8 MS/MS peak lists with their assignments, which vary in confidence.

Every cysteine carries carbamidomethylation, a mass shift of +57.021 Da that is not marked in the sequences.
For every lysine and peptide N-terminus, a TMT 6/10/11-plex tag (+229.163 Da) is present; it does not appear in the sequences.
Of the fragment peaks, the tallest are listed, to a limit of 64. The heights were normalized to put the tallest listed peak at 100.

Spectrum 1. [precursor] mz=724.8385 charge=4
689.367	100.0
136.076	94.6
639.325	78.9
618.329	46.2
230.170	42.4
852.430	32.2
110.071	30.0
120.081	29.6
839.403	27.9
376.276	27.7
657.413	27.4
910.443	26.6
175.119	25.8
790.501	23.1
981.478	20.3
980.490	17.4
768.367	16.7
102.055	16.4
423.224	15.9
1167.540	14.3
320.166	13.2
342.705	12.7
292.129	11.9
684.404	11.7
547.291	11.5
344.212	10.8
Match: ESTAAYQTSSS[+79.9663]PPIDAAAAEPYGFR [60%] or ESTAAYQTS[+79.9663]SSPPIDAAAAEPYGFR [15%] or ESTAAYQTSS[+79.9663]SPPIDAAAAEPYGFR [15%]
These differ only in where the modification sits.
Protein: Microtubule-associated protein 1B (Map1b, P15205)
Taxon: Rattus norvegicus
Annotation (first sequence):
102.055,Imm-E
120.081,Imm-F
136.076,Imm-Y
175.119,y1
230.170,cleaved tag
292.129,int YQ
320.166,y5^2+
423.224,int PPID
547.291,b3
618.329,b4
639.325,y5
689.367,b5
768.367,y6
839.403,y7
852.430,b6
910.443,y8
980.490,b7
981.478,y9
1167.540,y11

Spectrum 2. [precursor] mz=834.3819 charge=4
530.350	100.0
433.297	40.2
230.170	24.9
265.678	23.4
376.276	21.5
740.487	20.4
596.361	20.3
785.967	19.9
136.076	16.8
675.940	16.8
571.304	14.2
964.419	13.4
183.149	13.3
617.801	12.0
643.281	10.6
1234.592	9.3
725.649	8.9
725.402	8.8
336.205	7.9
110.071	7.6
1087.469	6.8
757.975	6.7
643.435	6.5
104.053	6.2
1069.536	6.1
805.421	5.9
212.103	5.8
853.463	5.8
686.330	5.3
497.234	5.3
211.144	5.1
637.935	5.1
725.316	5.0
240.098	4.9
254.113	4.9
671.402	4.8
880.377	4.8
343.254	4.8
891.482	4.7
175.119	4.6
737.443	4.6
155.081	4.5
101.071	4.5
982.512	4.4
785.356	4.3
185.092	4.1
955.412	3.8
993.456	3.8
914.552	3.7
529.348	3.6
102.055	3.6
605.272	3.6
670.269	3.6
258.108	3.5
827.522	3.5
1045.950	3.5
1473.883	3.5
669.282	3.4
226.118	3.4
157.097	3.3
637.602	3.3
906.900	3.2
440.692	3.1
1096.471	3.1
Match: GRLDSTEMDHS[+79.9663]ENEDYTMSSPLPGK [99%]
Calculated monoisotopic mass: 3333.4936 Da
Protein: Sister chromatid cohesion protein PDS5 homolog B (Pds5b, Q6TRW4)
Taxon: Rattus norvegicus
Annotation:
102.055,Imm-E
104.053,Imm-M
110.071,Imm-H
136.076,Imm-Y
155.081,int PG
157.097,int SP-CO
183.149,int PL-CO
185.092,int SP
211.144,int PL
230.170,cleaved tag
265.678,y3^2+
336.205,b4^2+
376.276,y1
433.297,y2
530.350,y3
617.801,b9^2+
637.602,b14^3+
637.935,b14^3+ 13C
643.435,y4
671.402,b4
675.940,b15^3+
686.330,b10^2+
740.487,y5
785.356,b12-H3PO4^2+
827.522,y6
906.900,b14-H3PO4^2+
914.552,y7
964.419,b15-H3PO4^2+
1045.950,b16-H3PO4^2+
1096.471,b17-H3PO4^2+
1234.592,b9

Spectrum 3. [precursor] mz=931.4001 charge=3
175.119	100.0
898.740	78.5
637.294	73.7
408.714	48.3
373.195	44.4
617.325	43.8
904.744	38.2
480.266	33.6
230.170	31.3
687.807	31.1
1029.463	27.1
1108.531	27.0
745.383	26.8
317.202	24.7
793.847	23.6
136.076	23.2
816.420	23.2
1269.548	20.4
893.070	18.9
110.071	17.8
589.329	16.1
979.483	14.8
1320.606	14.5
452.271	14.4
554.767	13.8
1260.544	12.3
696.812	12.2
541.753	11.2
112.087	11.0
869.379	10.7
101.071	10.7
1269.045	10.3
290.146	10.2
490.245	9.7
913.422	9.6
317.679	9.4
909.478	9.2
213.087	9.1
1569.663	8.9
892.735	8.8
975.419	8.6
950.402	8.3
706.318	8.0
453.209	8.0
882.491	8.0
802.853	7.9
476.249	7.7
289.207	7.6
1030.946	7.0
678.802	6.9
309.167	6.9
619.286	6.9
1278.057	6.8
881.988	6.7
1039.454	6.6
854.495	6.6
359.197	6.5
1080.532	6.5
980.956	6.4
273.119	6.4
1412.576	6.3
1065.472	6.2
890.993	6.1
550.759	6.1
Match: SYHQAYEPDYEGRYS[+79.9663]PSYDR [99%]
Calculated monoisotopic mass: 2791.1754 Da
Annotation:
101.071,Imm-Q
110.071,Imm-H
112.087,Imm-R-NH3
136.076,Imm-Y
175.119,y1
213.087,int PD
230.170,cleaved tag
273.119,y2-NH3
289.207,a1
290.146,y2
309.167,b3^2+
317.202,b1
373.195,b4^2+
408.714,b5^2+
452.271,a2
453.209,y3
480.266,b2
490.245,b6^2+
541.753,y9-H3PO4^2+
554.767,b7^2+
589.329,a3
617.325,b3
619.286,y5-H2O
637.294,y5
687.807,y11-H3PO4^2+
706.318,y6-H3PO4
745.383,b4
793.847,y13-H3PO4^2+
816.420,b5
869.379,y7-H3PO4
898.740,precursor-H3PO4^3+
913.422,b13^2+
975.419,y16-H3PO4^2+
979.483,b6
1029.463,b15-H3PO4^2+
1039.454,y17-H3PO4^2+
1080.532,a7
1108.531,b7
1260.544,b19-H3PO4^2+
1320.606,b9

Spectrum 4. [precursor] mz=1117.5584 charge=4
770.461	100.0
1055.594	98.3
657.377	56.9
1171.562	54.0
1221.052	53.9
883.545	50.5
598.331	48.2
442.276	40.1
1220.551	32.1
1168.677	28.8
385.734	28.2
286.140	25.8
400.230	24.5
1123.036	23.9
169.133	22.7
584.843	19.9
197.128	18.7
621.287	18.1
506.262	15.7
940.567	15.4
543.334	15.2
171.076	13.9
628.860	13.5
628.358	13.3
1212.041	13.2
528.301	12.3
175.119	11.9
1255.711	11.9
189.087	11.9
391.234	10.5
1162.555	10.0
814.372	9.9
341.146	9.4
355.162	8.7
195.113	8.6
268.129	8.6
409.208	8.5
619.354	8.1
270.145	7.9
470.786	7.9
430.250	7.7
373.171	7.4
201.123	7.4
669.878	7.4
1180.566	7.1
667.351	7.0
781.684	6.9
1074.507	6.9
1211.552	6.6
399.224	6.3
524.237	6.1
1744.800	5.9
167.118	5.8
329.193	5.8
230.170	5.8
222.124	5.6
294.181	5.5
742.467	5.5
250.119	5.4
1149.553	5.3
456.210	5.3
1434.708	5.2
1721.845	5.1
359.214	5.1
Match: EALNIIGDISTSTVSTPVPPPVDDTWLQNTSSHS[+79.9663]PTPQR [90%]
Calculated monoisotopic mass: 4466.1846 Da
Protein: Dynamin-2 (Dnm2, P39052)
Taxon: Rattus norvegicus
Annotation:
167.118,int PP-CO
169.133,int PV-CO
171.076,int ST-H2O
175.119,y1
189.087,int ST
195.113,int PP
197.128,int PV
201.123,int IS
230.170,cleaved tag
286.140,int IGD
294.181,int PVP
359.214,b1
373.171,int GDIS
391.234,int PVPP
399.224,int IIGD
400.230,y3
409.208,int PPVD
430.250,b2
506.262,int PPPVD
524.237,int PPVDD
543.334,b3
598.331,y5
621.287,int PPPVDD
657.377,b4
667.351,y6-H3PO4
742.467,a5
770.461,b5
781.684,y20^3+
883.545,b6
940.567,b7
1055.594,b8
1074.507,y19-H3PO4^2+
1123.036,y20-H3PO4^2+
1168.677,b9
1171.562,y21-H3PO4^2+
1211.552,y21-H2O^2+
1212.041,y21-NH3^2+
1220.551,y21^2+
1221.052,y21^2+ 13C
1255.711,b10
1434.708,y13-H3PO4
1721.845,y15-H3PO4

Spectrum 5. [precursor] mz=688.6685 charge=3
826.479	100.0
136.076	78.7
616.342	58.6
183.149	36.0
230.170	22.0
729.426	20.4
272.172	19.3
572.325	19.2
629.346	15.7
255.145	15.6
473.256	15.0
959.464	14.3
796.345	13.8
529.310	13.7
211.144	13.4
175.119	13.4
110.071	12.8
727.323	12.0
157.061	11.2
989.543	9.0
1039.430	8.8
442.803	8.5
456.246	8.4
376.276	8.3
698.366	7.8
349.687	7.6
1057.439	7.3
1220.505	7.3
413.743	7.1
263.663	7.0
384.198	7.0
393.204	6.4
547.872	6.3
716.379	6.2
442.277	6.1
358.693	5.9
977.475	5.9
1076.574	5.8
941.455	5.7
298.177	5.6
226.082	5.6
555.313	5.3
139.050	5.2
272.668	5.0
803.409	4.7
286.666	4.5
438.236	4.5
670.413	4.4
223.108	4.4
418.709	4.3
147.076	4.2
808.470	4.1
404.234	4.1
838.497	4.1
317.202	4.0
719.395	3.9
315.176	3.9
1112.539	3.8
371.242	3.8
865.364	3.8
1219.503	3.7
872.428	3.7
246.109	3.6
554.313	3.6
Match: SSS[+79.9663]VGSSSSYPISSAVPR [95%]
Calculated monoisotopic mass: 2062.9775 Da
Protein: Plectin (Plec, P30427)
Taxon: Rattus norvegicus
Annotation:
136.076,Imm-Y
175.119,y1
183.149,int PI-CO
211.144,int PI
230.170,cleaved tag
246.109,int SSA
255.145,y2-NH3
272.172,y2
298.177,int PIS
317.202,b1
371.242,y3
404.234,b2
413.743,y8^2+
442.277,y4
456.246,int PISSA
473.256,b3-H3PO4
529.310,y5
555.313,int PISSAV
572.325,b4-H3PO4
616.342,y6
629.346,b5-H3PO4
716.379,b6-H3PO4
727.323,b5
729.426,y7
796.345,b6-H2O
803.409,b7-H3PO4
808.470,y8-H2O
826.479,y8
977.475,b9-H3PO4
989.543,y9
1057.439,b9-H2O
1076.574,y10
1220.505,b10-H2O

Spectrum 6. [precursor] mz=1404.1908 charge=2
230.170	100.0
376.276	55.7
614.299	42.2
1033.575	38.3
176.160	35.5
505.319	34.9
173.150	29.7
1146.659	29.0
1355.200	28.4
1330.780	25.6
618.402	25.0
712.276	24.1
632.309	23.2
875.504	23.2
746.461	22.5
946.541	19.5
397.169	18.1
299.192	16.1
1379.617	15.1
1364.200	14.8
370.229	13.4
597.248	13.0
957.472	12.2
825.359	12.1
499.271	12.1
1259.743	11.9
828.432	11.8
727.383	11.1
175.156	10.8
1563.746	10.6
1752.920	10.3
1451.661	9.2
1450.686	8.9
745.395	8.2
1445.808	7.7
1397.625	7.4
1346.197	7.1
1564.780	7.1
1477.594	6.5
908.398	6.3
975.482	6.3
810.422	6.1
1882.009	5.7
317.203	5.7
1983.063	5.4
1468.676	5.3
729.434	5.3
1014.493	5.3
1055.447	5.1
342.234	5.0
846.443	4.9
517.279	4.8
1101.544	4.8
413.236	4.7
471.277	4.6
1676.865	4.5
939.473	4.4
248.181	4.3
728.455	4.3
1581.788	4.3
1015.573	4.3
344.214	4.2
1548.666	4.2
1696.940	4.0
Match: S[+79.9663]AEDLTEGSYDAILSAEQLEK [99%]
Calculated monoisotopic mass: 2806.3567 Da
Protein: Armadillo repeat-containing protein 10 (Armc10, B1WBW4)
Taxon: Rattus norvegicus
Annotation:
230.170,cleaved tag
370.229,b2-H3PO4
376.276,y1
397.169,b1
499.271,b3-H3PO4
505.319,y2
597.248,b3
614.299,b4-H3PO4
618.402,y3
712.276,b4
727.383,b5-H3PO4
728.455,y4-H2O
729.434,y4-NH3
746.461,y4
825.359,b5
828.432,b6-H3PO4
875.504,y5
908.398,b6-H2O
946.541,y6
957.472,b7-H3PO4
1014.493,b8-H3PO4
1033.575,y7
1055.447,b7
1146.659,y8
1259.743,y9
1330.780,y10
1355.200,precursor-H3PO4^2+
1379.617,b11-H3PO4
1445.808,y11
1477.594,b11
1563.746,b13-H3PO4
1752.920,y14

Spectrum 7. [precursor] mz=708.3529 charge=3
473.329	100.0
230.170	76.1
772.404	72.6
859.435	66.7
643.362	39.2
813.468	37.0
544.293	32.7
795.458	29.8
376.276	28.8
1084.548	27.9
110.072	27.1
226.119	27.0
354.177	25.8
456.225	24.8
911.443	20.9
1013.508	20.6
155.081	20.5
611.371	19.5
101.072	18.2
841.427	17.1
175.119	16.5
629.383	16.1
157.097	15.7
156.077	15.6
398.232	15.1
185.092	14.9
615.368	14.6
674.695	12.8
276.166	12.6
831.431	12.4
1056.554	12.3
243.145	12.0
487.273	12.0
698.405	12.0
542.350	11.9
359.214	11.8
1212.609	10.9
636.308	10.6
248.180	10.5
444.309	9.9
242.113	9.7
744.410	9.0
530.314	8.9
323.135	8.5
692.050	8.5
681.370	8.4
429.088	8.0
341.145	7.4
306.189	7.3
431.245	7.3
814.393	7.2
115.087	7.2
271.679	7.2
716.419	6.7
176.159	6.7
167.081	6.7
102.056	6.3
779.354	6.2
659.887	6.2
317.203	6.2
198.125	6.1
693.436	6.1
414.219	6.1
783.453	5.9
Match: EQGVESPGAQPSSS[+79.9663]PK [98%]
Calculated monoisotopic mass: 2122.0349 Da
Protein: Taxilin alpha (Txlna, B2GV14)
Taxon: Rattus norvegicus
Annotation:
101.072,Imm-Q
102.056,Imm-E
155.081,int PG
157.097,int GV
167.081,int SP-H2O
185.092,int SP
198.125,int QP-CO
226.119,int QP
230.170,cleaved tag
242.113,int SPG
271.679,y3-H3PO4^2+
354.177,int PGAQ
359.214,b1
376.276,y1
456.225,y6^2+
473.329,y2
487.273,b2
542.350,y3-H3PO4
544.293,b3
615.368,a4
629.383,y4-H3PO4
643.362,b4
716.419,y5-H3PO4
744.410,a5
772.404,b5
813.468,y6-H3PO4
814.393,y5
841.427,b6-H2O
859.435,b6
911.443,y6
1013.508,b8
1056.554,a9
1084.548,b9
1212.609,b10

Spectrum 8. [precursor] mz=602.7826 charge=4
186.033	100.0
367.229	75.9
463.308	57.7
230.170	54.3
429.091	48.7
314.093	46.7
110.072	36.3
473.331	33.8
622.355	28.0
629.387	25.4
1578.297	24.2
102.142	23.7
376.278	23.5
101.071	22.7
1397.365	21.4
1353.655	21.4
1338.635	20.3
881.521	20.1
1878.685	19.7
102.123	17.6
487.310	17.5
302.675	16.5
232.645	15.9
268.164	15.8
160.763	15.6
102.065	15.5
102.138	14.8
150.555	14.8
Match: HPASAQSS[+79.9663]PSSTPHSS[+79.9663]PK [20%] or HPASAQSSPSST[+79.9663]PHSS[+79.9663]PK [10%] or HPASAQSS[+79.9663]PSSTPHS[+79.9663]SPK [5%] or HPAS[+79.9663]AQSSPSSTPHSS[+79.9663]PK [5%]
These differ only in where the modification sits.
Annotation (first sequence):
101.071,Imm-Q
110.072,Imm-H
230.170,cleaved tag
232.645,b2^2+
268.164,b3^2+
302.675,b4-H2O^2+
367.229,b1
376.278,y1
473.331,y2
622.355,b4
629.387,y4-H3PO4

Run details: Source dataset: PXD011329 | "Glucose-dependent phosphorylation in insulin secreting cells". The sample derives from Rattus norvegicus. The proteins were cleaved with trypsin. The mass spectrometer was LTQ Orbitrap Elite.